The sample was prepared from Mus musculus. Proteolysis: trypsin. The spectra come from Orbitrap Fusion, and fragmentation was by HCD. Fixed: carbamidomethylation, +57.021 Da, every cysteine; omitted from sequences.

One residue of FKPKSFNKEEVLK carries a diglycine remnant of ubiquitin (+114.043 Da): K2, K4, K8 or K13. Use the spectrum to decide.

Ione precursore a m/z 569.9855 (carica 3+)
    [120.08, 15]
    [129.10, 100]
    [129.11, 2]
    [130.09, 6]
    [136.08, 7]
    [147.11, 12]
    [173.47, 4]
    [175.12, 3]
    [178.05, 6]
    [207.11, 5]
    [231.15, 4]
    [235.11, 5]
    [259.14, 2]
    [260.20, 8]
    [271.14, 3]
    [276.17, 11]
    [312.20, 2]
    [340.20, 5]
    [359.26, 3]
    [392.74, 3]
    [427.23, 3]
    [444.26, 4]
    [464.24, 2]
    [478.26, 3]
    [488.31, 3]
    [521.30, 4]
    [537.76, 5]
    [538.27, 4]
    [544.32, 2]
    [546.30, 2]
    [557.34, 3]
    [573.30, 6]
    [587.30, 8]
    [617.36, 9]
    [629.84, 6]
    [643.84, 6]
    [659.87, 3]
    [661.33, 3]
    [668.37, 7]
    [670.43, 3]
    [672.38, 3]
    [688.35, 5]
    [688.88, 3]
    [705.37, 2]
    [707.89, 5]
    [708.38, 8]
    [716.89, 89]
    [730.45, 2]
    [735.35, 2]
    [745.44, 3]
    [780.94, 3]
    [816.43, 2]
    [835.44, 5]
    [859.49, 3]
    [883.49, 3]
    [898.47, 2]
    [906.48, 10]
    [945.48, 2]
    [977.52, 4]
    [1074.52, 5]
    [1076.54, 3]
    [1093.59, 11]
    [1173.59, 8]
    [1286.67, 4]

The modification is assigned to K4: FKPK[GG]SFNKEEVLK. Looking at b2 at 276.17, y10^2 at 668.37 and y11^2 at 716.89, the match is with K4, not with K2. The ion evidence from y6 at 745.44 and y9 at 1093.59 matches a modified K4 and not a modification on K8. The fragment evidence, y1 at 147.11, y2 at 260.20 and y9 at 1093.59, agrees with K4 but not with K13.

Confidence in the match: 0.98
Labelled peaks:
imm(F): 120.08
y1-H2O: 129.10
y1-NH3: 130.09
y1: 147.11
int SF-CO: 207.11
int SF: 235.11
b2-NH3: 259.14
y2: 260.20
b2: 276.17
int PK[GG]-CO: 312.20
int PK[GG]: 340.20
y3: 359.26
int PK[GG]S: 427.23
y11^3: 478.26
y4: 488.31
b8^2: 546.30
y10^2: 668.37
y11-H2O^2: 707.89
y11-NH3^2: 708.38
y11^2: 716.89
y6: 745.44
y12^2: 780.94
int PK[GG]SFNK: 816.43
y7: 859.49
y9: 1093.59